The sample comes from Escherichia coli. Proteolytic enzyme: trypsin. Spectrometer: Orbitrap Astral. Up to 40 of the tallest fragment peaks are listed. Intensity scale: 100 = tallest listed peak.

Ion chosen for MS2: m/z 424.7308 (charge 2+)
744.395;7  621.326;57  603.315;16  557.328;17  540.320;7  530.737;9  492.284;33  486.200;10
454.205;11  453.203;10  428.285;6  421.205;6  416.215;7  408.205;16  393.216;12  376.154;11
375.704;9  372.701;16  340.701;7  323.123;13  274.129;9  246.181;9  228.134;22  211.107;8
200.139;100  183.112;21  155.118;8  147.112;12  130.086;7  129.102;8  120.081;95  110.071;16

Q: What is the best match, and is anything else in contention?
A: NLEVM(ox)VK - almost certain, 99%

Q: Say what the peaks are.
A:
y1: 147.112
y2: 246.181
y3: 393.216
y4: 492.284
y5: 621.326
b2: 228.134
y1-18: 129.102
y1-17: 130.086
y4-64: 428.285
y5-64: 557.328
y5-18: 603.315
b2-17: 211.107
a2: 200.139
precursor-17(2+): 416.215
internal EVM(ox): 376.154

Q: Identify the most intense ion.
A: m/z 200.139 corresponds to a2, i.e. the first 2 residues (NL), charge 1+, minus CO.

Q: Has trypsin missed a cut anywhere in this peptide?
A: None.